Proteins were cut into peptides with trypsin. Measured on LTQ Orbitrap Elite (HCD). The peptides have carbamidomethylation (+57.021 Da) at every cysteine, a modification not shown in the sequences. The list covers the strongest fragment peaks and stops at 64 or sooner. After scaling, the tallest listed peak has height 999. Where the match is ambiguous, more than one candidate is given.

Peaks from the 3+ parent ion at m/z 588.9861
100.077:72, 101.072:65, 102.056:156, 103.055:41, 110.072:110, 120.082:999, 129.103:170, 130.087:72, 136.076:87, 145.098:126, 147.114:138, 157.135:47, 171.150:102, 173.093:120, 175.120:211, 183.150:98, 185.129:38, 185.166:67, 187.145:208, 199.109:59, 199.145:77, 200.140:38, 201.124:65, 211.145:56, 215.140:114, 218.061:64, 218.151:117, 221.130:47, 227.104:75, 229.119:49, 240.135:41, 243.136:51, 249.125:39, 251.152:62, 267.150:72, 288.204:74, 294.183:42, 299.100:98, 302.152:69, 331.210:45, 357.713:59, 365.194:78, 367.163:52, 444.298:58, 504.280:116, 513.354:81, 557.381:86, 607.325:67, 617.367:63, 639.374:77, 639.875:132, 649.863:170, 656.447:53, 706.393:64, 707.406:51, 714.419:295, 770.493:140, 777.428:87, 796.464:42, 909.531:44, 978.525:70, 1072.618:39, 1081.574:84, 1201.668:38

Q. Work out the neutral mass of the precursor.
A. Subtract 1.00728 from the m/z and multiply the result by 3: 1763.936 Da.

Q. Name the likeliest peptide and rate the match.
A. {"ATFFPEYIRPPLDAK": "99%"}

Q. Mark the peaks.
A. E immonium = 102.056, F immonium = 120.082, y1-H2O = 129.103, y1-NH3 = 130.087, Y immonium = 136.076, a2 = 145.098, y1 = 147.114, b2 = 173.093, y2-H2O = 200.140, y2-NH3 = 201.124, y2 = 218.151, b3-H2O = 302.152, y11++ = 649.863, y9 = 1072.618, y10 = 1201.668
Probably co-isolated: IHNIEVAFEPLTLDR, charge 3, m/z 589.66; its peaks: y1 = 175.120, b2 = 251.152, b3 = 365.194, y4 = 504.280, b5 = 607.325, y5 = 617.367, b6 = 706.393, y6 = 714.419, b7 = 777.428